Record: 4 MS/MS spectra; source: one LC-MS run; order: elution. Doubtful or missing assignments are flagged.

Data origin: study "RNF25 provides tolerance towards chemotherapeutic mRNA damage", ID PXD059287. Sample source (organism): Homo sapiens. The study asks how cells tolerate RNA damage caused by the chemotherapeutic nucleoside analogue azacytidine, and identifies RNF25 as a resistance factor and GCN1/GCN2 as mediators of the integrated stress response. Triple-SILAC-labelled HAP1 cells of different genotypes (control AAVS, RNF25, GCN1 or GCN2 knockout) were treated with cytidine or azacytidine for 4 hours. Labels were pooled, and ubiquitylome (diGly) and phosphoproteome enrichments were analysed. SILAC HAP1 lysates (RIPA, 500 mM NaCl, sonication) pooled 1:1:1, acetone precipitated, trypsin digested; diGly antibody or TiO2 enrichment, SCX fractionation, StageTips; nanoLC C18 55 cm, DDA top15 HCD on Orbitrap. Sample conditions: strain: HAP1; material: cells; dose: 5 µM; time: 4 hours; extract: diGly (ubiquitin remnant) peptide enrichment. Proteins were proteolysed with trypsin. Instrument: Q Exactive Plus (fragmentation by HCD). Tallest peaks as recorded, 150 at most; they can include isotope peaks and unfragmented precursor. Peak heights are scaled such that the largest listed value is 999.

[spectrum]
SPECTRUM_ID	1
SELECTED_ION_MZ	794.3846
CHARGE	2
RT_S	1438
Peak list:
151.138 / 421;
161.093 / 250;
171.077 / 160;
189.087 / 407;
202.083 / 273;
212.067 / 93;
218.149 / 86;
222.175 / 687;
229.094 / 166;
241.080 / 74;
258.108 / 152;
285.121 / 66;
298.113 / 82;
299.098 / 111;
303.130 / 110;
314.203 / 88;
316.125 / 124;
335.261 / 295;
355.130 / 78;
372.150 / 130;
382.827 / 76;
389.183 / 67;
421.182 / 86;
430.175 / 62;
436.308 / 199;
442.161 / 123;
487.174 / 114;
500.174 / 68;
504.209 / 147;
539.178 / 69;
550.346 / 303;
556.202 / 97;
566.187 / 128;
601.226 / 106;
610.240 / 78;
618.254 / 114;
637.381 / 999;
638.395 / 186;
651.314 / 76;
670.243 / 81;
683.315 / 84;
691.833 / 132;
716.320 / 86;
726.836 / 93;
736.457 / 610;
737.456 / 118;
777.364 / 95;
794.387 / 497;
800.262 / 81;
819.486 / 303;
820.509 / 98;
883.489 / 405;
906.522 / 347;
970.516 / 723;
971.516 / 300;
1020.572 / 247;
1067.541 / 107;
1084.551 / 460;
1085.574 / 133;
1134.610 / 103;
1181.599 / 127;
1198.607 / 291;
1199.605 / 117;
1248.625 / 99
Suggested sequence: TSSNNNSM[+15.9949]VSNTLAK[+4.0251], probability 99%
What each peak is:
y1: 151.138
a2: 161.093
b2-H2O: 171.077
b2: 189.087
int. SN: 202.083
y2: 222.175
int. NN: 229.094
b3-H2O: 258.108
int. SNT-H2O: 285.121
int. SNN-H2O: 298.113
int. SNT: 303.130
int. SNN: 316.125
y3: 335.261
b4-H2O: 372.150
y4: 436.308
b5-NH3: 487.174
b5: 504.209
y5: 550.346
b6-NH3: 601.226
b6: 618.254
y6: 637.381
y13-NH3++: 691.833
y7: 736.457
y7 M+1: 737.456
prec++: 794.387
y8-CH4SO: 819.486
y8: 883.489
y9-CH4SO: 906.522
y9: 970.516
y9 M+1: 971.516
y10-NH3: 1067.541
y10: 1084.551
y11-CH4SO: 1134.610
y11: 1198.607
y11 M+1: 1199.605

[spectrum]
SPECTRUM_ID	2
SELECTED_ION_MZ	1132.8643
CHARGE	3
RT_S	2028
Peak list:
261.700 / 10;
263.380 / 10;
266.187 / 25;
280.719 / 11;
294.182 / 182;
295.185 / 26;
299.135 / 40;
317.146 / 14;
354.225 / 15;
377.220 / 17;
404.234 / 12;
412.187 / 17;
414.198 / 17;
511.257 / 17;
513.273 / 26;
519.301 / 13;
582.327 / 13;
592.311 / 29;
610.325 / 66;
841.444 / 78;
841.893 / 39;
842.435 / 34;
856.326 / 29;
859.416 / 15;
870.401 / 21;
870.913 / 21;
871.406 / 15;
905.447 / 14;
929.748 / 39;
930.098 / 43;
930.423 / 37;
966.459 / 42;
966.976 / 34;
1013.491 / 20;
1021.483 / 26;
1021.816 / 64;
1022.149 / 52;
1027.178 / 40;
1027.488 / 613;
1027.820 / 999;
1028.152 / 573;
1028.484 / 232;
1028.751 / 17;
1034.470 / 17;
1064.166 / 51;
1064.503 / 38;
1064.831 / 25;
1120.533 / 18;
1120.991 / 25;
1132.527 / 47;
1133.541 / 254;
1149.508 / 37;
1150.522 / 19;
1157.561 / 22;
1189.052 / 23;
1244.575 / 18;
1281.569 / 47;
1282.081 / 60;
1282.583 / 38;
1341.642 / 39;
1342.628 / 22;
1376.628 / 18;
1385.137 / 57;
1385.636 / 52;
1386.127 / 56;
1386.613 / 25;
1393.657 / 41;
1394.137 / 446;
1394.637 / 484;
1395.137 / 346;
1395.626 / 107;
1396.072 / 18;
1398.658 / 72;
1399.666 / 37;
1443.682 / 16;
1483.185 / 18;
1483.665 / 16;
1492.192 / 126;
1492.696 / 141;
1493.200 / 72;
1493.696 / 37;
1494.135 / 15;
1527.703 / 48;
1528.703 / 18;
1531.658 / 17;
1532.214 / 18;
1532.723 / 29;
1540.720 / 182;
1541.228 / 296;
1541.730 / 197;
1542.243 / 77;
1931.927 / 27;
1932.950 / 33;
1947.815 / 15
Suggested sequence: TSQPPVPQGEAEEDSQGK[+4.0251]EGPSGSGDSQLSASSR[+6.0201], probability 90%
What each peak is:
int. PPV: 294.182
int. PPV M+1: 295.185
b3-H2O: 299.135
b3: 317.146
b4: 414.198
b5: 511.257
y5: 513.273
a6: 582.327
b6-H2O: 592.311
b6: 610.325
y8: 841.444
y20++: 966.459
y10: 1013.491
b10: 1021.483
y31+++: 1027.488
y31+++ M+1: 1027.820
y31+++ M+2: 1028.152
y31+++ M+3: 1028.484
b22++: 1120.533
y12: 1157.561
y13: 1244.575
y26++: 1281.569
y26++ M+1: 1282.081
y26++ M+2: 1282.583
y14: 1341.642
y28-H2O++: 1385.137
y28-H2O++ M+1: 1385.636
y28-H2O++ M+2: 1386.127
y28++: 1394.137
y28++ M+1: 1394.637
y28++ M+2: 1395.137
y15: 1398.658
y15 M+1: 1399.666
y29++: 1443.682
y30-H2O++: 1483.185
y30-NH3++: 1483.665
y30++: 1492.192
y30++ M+1: 1492.696
y30++ M+2: 1493.200
y30++ M+3: 1493.696
y16: 1527.703
y16 M+1: 1528.703
y31-NH3++: 1532.214
y31-NH3++ M+1: 1532.723
y31++: 1540.720
y31++ M+1: 1541.228
y31++ M+2: 1541.730
y31++ M+3: 1542.243
y20: 1931.927

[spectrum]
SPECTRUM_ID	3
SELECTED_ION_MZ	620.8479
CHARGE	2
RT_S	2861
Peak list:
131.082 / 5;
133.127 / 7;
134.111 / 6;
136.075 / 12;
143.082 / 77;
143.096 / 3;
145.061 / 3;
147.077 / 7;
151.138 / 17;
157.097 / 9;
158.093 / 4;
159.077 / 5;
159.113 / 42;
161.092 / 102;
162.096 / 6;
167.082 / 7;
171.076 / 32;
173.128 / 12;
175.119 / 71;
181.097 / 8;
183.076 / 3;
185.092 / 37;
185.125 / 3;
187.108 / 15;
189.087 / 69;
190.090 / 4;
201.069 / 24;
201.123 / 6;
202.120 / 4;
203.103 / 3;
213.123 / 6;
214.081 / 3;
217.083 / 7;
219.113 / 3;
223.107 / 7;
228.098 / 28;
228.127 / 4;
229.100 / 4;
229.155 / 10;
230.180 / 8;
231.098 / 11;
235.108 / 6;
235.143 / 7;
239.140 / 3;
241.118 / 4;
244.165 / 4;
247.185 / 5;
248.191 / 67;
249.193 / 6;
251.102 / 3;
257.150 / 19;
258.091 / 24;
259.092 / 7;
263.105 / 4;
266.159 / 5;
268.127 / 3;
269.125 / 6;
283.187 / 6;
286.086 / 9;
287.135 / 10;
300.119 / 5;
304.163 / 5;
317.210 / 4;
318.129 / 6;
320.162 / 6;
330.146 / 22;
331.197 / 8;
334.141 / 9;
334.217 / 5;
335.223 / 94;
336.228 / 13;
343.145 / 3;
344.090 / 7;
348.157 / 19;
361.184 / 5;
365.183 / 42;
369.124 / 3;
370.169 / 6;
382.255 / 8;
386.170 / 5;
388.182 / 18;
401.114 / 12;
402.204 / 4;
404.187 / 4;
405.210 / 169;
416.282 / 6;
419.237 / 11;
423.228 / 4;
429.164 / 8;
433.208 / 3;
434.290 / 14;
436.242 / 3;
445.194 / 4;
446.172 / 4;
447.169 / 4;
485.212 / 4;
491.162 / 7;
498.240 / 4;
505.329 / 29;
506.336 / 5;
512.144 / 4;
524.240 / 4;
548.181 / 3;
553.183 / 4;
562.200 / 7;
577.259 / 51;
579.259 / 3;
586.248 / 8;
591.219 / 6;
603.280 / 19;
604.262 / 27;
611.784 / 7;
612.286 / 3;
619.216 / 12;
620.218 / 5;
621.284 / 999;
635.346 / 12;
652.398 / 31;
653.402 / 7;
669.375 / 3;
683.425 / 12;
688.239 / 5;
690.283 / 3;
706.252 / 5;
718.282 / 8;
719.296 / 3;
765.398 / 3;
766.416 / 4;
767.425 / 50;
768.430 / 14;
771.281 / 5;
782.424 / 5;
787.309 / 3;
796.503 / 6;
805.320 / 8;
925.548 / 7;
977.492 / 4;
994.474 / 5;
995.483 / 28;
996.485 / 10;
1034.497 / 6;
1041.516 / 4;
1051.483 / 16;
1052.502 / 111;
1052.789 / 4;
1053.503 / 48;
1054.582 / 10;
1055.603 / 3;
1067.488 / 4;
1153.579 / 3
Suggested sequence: SVEEISTLVQK[+8.0142], probability 30%
What each peak is:
a2: 159.113
b2: 187.108
y2-NH3: 266.159
y2: 283.187
y3: 382.255
b4: 445.194
y6: 683.425
y7: 796.503
y8: 925.548
y9: 1054.582

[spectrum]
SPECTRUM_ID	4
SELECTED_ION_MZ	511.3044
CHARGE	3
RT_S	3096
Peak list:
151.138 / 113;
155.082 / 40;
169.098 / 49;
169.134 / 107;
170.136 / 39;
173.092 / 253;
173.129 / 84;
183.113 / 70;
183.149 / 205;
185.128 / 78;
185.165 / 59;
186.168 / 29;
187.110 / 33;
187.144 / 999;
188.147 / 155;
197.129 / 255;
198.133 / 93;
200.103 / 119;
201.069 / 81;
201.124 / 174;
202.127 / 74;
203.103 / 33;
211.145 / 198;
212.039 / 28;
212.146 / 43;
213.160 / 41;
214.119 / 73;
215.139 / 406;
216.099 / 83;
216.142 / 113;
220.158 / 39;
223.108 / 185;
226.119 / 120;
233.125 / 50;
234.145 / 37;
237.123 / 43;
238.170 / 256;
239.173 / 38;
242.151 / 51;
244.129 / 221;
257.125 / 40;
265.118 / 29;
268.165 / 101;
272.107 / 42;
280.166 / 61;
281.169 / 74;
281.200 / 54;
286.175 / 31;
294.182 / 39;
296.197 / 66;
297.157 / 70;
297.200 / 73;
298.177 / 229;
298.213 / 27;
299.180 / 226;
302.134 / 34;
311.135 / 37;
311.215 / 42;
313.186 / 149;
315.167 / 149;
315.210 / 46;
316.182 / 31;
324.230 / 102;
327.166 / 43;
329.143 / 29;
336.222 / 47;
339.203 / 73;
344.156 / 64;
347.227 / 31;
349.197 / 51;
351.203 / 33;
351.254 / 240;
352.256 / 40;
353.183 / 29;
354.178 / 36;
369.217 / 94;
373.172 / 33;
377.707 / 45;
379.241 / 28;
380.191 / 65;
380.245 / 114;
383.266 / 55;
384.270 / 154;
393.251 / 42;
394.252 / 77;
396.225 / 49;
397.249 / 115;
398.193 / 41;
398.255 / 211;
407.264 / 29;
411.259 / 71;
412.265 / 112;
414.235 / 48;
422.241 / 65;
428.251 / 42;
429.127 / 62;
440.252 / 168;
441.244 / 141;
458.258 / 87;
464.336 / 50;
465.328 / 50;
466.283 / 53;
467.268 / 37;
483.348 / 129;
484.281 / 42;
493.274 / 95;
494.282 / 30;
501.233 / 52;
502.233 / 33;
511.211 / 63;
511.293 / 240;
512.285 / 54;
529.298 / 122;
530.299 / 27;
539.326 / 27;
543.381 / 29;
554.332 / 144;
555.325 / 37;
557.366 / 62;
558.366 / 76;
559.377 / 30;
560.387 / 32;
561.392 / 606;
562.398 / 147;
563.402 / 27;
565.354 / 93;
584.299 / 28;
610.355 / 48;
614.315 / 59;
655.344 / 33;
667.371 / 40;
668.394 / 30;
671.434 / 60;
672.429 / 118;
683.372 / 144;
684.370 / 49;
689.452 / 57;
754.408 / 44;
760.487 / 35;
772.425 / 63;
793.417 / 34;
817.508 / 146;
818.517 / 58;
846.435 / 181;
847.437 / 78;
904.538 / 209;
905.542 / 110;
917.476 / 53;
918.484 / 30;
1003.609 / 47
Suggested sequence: TLTAAAVSGAQPILSK[+4.0251], probability 99%
What each peak is:
y1: 151.138
int. TA-H2O: 155.082
int. TA: 173.092
int. LS-CO: 173.129
int. LS-H2O: 183.113
int. PI-CO: 183.149
a2: 187.144
a2 M+1: 188.147
b2-H2O: 197.129
b2-H2O M+1: 198.133
int. AQ: 200.103
int. LS: 201.124
int. PI: 211.145
int. PI M+1: 212.146
int. AAA: 214.119
b2: 215.139
int. SGA: 216.099
b2 M+1: 216.142
y2-H2O: 220.158
int. QP: 226.119
y2: 238.170
y2 M+1: 239.173
int. AAV: 242.151
int. TAA: 244.129
int. GAQ: 257.125
int. LTA-H2O: 268.165
y5++: 281.200
int. LTA: 286.175
int. AQP: 297.157
b3-H2O: 298.177
int. AAAV: 313.186
int. TAAA: 315.167
int. PIL: 324.230
y6-H2O++: 336.222
int. QPI: 339.203
int. SGAQ: 344.156
y3: 351.254
y3 M+1: 352.256
int. GAQP: 354.178
b4-H2O: 369.217
int. PILS: 411.259
b5-H2O: 440.252
b5: 458.258
y4: 464.336
b6: 529.298
b6 M+1: 530.299
y5-H2O: 543.381
y5: 561.392
y5 M+1: 562.398
y5 M+2: 563.402
b7-H2O: 610.355
y6-H2O: 671.434
y6-NH3: 672.429
y6: 689.452
b9-H2O: 754.408
y7: 760.487
b9: 772.425
y8: 817.508
y8 M+1: 818.517
y9: 904.538
y9 M+1: 905.542
y10: 1003.609